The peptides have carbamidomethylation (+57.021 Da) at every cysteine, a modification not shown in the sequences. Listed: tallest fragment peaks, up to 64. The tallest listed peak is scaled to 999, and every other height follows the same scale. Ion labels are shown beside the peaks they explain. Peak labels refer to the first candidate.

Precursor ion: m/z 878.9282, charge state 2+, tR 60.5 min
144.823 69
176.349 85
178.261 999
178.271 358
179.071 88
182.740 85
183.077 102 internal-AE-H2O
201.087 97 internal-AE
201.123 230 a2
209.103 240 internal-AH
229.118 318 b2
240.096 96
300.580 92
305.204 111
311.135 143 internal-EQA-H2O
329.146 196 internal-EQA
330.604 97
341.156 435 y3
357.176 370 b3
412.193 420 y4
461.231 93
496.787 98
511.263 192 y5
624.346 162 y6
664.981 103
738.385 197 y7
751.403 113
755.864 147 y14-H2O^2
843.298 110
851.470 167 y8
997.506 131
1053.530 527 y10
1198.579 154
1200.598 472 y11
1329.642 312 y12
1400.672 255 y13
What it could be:
1. VEQAEFSDLNLVAHAN, near certain, 99%
Modified residues: none; Monoisotopic mass: 1755.8428 Da; Cleavages seen: 11 of 15; Order not shown by the fragments: V1-E2, S7-D8, H14-N16

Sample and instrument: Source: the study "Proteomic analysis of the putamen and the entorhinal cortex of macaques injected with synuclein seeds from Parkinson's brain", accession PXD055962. Recorded for this sample: organism: Papio (baboon). Proteins were digested with trypsin. Tandem mass spectra were obtained on Orbitrap Fusion Lumos by means of HCD fragmentation.